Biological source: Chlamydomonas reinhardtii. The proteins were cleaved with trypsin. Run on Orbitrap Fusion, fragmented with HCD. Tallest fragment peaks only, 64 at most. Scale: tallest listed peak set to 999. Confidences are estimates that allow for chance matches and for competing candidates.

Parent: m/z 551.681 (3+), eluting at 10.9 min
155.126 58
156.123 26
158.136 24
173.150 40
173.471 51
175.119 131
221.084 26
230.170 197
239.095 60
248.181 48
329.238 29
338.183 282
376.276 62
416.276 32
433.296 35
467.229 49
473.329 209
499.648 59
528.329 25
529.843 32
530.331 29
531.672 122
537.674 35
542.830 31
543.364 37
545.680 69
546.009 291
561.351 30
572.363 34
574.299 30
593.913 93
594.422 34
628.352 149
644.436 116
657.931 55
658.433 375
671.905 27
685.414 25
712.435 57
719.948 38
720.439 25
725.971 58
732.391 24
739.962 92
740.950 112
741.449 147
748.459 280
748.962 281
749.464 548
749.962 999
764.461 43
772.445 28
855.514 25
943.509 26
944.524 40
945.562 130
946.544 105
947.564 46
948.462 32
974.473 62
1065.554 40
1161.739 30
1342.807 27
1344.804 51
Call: [TMT6plex]-K[TMT6plex]LK[TMT6plex]EEYR (prob. 75%); something unlisted (prob. 25%)
Ion assignments: 175.12 [y1] | 338.18 [y2] | 467.23 [y3] | 593.91 [b4++] | 658.43 [b5++] | 739.96 [b6++] | 545.68 [parent-H2O+++] | 546.01 [parent-NH3+++] | 230.17 [whole tag]